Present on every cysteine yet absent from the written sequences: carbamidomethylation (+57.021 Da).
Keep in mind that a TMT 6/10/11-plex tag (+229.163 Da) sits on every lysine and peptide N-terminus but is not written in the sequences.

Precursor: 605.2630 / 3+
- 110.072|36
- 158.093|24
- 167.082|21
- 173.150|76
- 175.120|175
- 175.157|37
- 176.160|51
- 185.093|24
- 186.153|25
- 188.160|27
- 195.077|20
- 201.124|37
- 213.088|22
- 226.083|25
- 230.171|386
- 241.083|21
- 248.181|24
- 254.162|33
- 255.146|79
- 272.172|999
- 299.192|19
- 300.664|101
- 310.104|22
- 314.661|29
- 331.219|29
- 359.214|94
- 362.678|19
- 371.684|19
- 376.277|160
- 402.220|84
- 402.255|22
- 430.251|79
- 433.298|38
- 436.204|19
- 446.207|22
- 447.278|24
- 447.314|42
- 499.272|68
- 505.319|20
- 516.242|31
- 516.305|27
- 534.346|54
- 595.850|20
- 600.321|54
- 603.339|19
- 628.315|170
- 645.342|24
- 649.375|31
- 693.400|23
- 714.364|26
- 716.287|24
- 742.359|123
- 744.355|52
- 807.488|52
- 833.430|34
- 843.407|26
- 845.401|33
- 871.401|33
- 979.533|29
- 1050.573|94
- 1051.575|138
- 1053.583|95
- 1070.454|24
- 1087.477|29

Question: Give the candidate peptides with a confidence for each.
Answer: EAS(ph)ENETDIEDPR
Posterior probability: 0.99

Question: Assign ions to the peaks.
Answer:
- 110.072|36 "unassigned"
- 158.093|24 "y1-NH3"
- 167.082|21 "unassigned"
- 173.150|76 "unassigned"
- 175.120|175 "y1"
- 175.157|37 "unassigned"
- 176.160|51 "unassigned"
- 185.093|24 "int DP-CO"
- 186.153|25 "unassigned"
- 188.160|27 "unassigned"
- 195.077|20 "unassigned"
- 201.124|37 "unassigned"
- 213.088|22 "int DP"
- 226.083|25 "unassigned"
- 230.171|386 "intact tag"
- 241.083|21 "unassigned"
- 248.181|24 "unassigned"
- 254.162|33 "y2-H2O"
- 255.146|79 "y2-NH3"
- 272.172|999 "y2"
- 299.192|19 "unassigned"
- 300.664|101 "unassigned"
- 310.104|22 "unassigned"
- 314.661|29 "unassigned"
- 331.219|29 "a1"
- 359.214|94 "b1"
- 362.678|19 "unassigned"
- 371.684|19 "unassigned"
- 376.277|160 "unassigned"
- 402.220|84 "unassigned"
- 402.255|22 "a2"
- 430.251|79 "b2"
- 433.298|38 "unassigned"
- 436.204|19 "unassigned"
- 446.207|22 "unassigned"
- 447.278|24 "unassigned"
- 447.314|42 "unassigned"
- 499.272|68 "b3-H3PO4"
- 505.319|20 "unassigned"
- 516.242|31 "y4"
- 516.305|27 "unassigned"
- 534.346|54 "unassigned"
- 595.850|20 "unassigned"
- 600.321|54 "unassigned"
- 603.339|19 "unassigned"
- 628.315|170 "b4-H3PO4"
- 645.342|24 "unassigned"
- 649.375|31 "unassigned"
- 693.400|23 "unassigned"
- 714.364|26 "unassigned"
- 716.287|24 "unassigned"
- 742.359|123 "b5-H3PO4"
- 744.355|52 "y6"
- 807.488|52 "unassigned"
- 833.430|34 "unassigned"
- 843.407|26 "unassigned"
- 845.401|33 "y7"
- 871.401|33 "b6-H3PO4"
- 979.533|29 "unassigned"
- 1050.573|94 "unassigned"
- 1051.575|138 "unassigned"
- 1053.583|95 "unassigned"
- 1070.454|24 "unassigned"
- 1087.477|29 "b8-H3PO4"

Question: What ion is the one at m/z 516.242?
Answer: Identity of m/z 516.242: y4 - the last 4 residues (EDPR), charge 1+.

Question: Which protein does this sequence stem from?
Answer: Nesprin-2 (Syne2, Q6ZWQ0), residues 6346 to 6358.

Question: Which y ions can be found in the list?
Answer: y1, y2, y4, y6 and y7.

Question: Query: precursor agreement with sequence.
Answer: m/z calculated: 605.2612. Resulting error: +3.0 ppm.